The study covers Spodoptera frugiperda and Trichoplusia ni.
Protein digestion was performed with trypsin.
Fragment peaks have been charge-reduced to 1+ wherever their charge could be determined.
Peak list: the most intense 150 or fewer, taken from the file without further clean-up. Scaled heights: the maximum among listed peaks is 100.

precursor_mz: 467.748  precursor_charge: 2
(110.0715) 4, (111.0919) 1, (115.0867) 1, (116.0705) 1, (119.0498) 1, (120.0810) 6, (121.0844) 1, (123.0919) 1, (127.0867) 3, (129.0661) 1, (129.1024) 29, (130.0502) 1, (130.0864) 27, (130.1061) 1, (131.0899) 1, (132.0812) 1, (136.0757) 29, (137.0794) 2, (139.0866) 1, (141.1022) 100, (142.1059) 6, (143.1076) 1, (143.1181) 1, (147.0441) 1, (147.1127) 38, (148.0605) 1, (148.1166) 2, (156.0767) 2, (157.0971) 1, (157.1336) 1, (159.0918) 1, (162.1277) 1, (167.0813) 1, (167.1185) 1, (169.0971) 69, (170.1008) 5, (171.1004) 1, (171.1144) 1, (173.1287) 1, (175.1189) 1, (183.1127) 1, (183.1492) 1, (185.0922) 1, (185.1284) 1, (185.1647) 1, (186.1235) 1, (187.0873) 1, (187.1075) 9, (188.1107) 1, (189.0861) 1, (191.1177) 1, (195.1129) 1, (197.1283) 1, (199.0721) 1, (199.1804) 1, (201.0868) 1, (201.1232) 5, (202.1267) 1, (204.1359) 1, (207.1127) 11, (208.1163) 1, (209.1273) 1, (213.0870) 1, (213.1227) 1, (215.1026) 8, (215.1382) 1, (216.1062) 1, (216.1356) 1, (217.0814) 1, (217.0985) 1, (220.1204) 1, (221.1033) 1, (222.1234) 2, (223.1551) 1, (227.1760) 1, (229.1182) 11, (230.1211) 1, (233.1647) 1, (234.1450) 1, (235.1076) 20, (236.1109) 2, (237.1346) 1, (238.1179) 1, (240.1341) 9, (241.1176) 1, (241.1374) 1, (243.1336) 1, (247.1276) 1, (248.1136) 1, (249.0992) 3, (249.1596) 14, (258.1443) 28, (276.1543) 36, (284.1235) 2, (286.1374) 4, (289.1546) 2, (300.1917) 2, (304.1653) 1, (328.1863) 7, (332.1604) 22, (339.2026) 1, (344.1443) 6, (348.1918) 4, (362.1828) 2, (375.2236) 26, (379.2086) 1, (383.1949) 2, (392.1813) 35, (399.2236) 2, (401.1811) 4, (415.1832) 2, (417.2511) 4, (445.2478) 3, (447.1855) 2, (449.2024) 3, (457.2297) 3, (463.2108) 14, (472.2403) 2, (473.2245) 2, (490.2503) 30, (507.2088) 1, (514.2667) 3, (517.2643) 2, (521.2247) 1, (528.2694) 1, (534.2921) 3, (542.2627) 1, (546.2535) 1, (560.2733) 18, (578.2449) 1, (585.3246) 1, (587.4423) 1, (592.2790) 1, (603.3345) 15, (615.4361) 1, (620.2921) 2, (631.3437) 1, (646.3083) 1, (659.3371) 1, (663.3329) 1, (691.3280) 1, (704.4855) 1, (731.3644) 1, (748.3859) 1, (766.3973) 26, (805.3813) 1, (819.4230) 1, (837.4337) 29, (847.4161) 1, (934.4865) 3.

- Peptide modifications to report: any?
  No modifications to list.

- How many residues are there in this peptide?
  Number of residues: 8.

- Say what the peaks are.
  {"141.1022": "a2", "169.0971": "b2", "147.1127": "y1", "276.1543": "y2", "392.1813": "int. YID", "490.2503": "y4", "837.4337": "y7", "136.0757": "imm. Y", "129.1024": "y1-H2O", "258.1443": "y2-H2O", "130.0864": "y1-NH3", "375.2236": "y3", "766.3973": "y6", "332.1604": "b3", "235.1076": "int. AY", "560.2733": "b5", "603.3345": "y5", "207.1127": "int. AY-CO", "229.1182": "int. ID", "187.1075": "int. DV-CO", "215.1026": "int. DV", "328.1863": "int. IDV", "142.1059": "a2 13C", "344.1443": "int. DVE", "170.1008": "b2 13C", "201.1232": "int. ID-CO", "348.1918": "int. AYI", "417.2511": "a4", "934.4865": "prec", "457.2297": "int. IDVE", "445.2478": "b4", "236.1109": "int. AY 13C", "148.1166": "y1 13C", "137.0794": "imm. Y 13C", "472.2403": "y4-H2O", "473.2245": "y4-NH3", "131.0899": "y1-NH3 13C", "130.1061": "y1-H2O 13C", "631.3437": "a6", "304.1653": "a3", "542.2627": "b5-H2O", "819.4230": "y7-H2O", "208.1163": "int. AY-CO 13C", "659.3371": "b6", "230.1211": "int. ID 13C", "748.3859": "y6-H2O", "585.3246": "y5-H2O", "216.1062": "int. DV 13C", "188.1107": "int. DV-CO 13C", "202.1267": "int. ID-CO 13C", "143.1076": "a2 13C2"}

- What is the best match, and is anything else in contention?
  - PAYIDVEK [99%]